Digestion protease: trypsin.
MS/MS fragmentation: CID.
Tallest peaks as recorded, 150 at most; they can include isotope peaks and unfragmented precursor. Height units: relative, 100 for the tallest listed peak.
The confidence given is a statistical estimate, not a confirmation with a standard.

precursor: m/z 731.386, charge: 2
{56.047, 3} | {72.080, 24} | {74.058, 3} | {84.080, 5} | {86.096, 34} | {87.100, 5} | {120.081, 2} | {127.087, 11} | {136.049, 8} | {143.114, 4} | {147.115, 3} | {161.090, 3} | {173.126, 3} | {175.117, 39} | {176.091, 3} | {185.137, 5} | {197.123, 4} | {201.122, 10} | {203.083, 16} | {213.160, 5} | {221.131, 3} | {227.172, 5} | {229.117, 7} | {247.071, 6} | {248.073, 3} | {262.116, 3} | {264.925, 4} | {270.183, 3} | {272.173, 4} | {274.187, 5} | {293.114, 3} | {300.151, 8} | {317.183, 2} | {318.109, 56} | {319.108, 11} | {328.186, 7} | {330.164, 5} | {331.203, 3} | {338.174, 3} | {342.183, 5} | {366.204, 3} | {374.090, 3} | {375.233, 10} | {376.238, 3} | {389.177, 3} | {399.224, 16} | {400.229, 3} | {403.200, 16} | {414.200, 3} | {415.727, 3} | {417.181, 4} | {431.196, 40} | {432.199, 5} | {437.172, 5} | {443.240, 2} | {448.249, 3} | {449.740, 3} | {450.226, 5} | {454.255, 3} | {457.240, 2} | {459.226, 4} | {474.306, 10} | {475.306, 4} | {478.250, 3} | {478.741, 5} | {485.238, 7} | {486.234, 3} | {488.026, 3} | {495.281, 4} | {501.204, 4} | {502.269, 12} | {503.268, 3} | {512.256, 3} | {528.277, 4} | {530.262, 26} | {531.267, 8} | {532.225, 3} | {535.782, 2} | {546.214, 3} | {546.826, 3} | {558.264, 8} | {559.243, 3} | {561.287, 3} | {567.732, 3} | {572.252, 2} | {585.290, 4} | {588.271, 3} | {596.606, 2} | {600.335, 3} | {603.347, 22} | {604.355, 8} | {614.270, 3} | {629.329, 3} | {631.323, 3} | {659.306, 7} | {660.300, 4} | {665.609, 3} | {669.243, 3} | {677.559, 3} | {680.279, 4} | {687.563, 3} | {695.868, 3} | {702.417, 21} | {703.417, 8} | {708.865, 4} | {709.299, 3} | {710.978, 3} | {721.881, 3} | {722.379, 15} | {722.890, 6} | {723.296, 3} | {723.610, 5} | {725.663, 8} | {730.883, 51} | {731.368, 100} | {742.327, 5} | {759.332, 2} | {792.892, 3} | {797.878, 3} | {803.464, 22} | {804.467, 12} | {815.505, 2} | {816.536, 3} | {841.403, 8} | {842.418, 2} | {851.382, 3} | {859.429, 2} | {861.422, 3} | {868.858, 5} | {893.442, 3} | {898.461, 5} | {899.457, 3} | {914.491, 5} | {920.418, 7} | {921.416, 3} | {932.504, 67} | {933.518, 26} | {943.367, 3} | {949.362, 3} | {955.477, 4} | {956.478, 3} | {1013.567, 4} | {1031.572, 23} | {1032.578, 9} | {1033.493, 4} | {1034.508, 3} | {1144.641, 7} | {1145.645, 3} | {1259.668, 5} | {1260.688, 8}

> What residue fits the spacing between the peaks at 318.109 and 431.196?
Between the peaks lies a gap of 113.087, matching leucine or isoleucine (L/I), for which the residue mass is 113.084.

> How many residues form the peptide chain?
Its length is 13 residues.

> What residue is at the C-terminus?
Arginine, i.e. R.

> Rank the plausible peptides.
AMDLVETVEVTVR (0.99)

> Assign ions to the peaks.
175.12 y1+
274.19 y2+
375.23 y3+
474.31 y4+
603.35 y5+
702.42 y6+
803.46 y7+
932.50 y8+
1031.57 y9+
1144.64 y10+
1259.67 y11+
695.87 y12++
203.08 b2+
318.11 b3+
431.20 b4+
530.26 b5+
659.31 b6+
859.43 b8+
914.49 y8-H2O+
1013.57 y9-H2O+
512.26 b5-H2O+
841.40 b8-H2O+
403.20 a4+
502.27 a5+
722.38 p-H2O++
173.13 TV-CO internal
201.12 TV internal
213.16 LV internal
229.12 DL internal
328.19 DLV internal
330.16 VET internal
459.23 MDLV internal
72.08 Imm-V
86.10 Imm-L/I
87.10 Imm-L/I 13C
376.24 y3+ 13C
432.20 b4+ 13C
475.31 y4+ 13C
503.27 a5+ 13C
531.27 b5+ 13C
604.36 y5+ 13C
703.42 y6+ 13C
804.47 y7+ 13C
1032.58 y9+ 13C
1145.65 y10+ 13C

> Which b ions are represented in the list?
b2, b3, b4, b5, b6 and b8.